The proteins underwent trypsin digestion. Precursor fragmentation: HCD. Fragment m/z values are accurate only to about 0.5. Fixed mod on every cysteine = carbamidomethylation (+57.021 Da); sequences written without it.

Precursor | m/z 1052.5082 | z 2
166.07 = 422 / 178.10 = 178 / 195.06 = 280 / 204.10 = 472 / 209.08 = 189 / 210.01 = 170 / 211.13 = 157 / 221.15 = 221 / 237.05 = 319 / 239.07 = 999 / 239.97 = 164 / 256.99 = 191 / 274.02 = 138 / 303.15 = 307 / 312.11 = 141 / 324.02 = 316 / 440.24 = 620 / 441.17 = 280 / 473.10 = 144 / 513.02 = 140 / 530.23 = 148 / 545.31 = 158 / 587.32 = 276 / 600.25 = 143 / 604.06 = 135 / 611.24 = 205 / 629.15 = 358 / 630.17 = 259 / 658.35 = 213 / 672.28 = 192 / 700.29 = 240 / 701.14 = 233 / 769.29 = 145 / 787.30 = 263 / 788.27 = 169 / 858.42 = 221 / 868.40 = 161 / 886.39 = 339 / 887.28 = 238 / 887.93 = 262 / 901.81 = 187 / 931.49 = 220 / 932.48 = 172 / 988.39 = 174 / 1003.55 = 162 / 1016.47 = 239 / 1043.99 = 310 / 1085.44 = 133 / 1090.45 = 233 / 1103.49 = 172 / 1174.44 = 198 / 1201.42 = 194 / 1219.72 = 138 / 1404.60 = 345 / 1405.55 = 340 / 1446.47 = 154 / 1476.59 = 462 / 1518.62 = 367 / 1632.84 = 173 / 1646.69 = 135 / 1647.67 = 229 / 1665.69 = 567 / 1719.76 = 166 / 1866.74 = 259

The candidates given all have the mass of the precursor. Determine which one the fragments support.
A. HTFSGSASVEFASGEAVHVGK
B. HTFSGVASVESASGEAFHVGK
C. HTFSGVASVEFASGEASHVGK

It's B: HTFSGVASVESASGEAFHVGK. In terms of matched b and y ions, the counts are 10 for A, 17 for B and 14 for C.

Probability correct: 0.99
Identified fragments: 204.10 y2, 303.15 y3, 440.24 y4, 587.32 y5, 658.35 y6, 931.49 y9, 545.31 y11^2+, 1404.60 y14, 239.07 b2, 473.10 b4, 530.23 b5, 629.15 b6, 700.29 b7, 886.39 b9, 1446.47 b15, 1201.42 y12-NH3, 221.15 b2-H2O, 611.24 b6-H2O, 769.29 b8-H2O, 868.40 b9-H2O, 1646.69 b17-H2O, 672.28 a7, 858.42 a9, 787.30 b8 or y7, 887.28 b9 isotope, 1405.55 y14 isotope